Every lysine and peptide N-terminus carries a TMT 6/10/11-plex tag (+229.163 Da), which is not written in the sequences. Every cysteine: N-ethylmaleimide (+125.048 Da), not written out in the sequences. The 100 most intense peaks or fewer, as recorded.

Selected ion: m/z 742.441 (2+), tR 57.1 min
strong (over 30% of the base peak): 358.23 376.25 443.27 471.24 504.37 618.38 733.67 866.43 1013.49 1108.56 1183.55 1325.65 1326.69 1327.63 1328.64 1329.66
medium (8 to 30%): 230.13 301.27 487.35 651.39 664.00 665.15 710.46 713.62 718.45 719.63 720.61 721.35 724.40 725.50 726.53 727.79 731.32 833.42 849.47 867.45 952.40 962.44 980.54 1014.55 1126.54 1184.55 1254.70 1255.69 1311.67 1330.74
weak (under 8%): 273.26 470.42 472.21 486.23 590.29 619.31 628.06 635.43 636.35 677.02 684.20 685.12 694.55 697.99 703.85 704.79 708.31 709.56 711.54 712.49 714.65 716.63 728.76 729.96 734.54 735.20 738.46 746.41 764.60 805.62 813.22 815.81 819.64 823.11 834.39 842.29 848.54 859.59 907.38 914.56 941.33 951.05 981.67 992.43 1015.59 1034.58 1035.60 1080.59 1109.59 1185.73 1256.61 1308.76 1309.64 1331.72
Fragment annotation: 376.25 y1 +K, 504.37 y2 +Q, 651.39 y3 +F, 738.46 y4 +S, 866.43 y5 +Q, 1013.49 y6 +F, 1126.54 y7 +I, 1183.55 y8 +G, 301.27 b1 +A, 358.23 b2 +G, 471.24 b3 +I, 618.38 b4 +F, 746.41 b5 +Q, 833.42 b6 +S, 980.54 b7 +F, 1108.56 b8 +Q, 486.23 y2-H2O, 487.35 y2-NH3, 721.35 y4-NH3, 848.54 y5-H2O, 849.47 y5-NH3, 962.44 b7-H2O, 273.26 a1, 443.27 a3, 718.45 a5, 1080.59 a8, 733.67 prec-H2O^2+, 472.21 b3 isotope, 619.31 b4 isotope, 834.39 b6 isotope, 867.45 y5 isotope, 981.67 b7 isotope, 1014.55 y6 isotope, 1184.55 y8 isotope
Likeliest peptide: AGIFQSFQK, probability 99%
PTMs: only the fixed ones
Monoisotopic mass: 1482.8600 Da
Bond coverage: 8 of 8
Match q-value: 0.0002
Source protein: Probable ATP-dependent RNA helicase DDX28 (Ddx28, Q9CWT6)
Protein positions: 437-445
Species: Mus musculus
Precursor neutral mass: 1482.867 Da
Residues whose order the peaks leave open: none

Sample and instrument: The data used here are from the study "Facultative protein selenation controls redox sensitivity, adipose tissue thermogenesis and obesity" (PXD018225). The biological material was derived from Mus musculus. Peptides were generated by digestion with trypsin. Setup: LTQ Orbitrap Velos, CID. The fragment scans are low resolution (about ±0.5 m/z).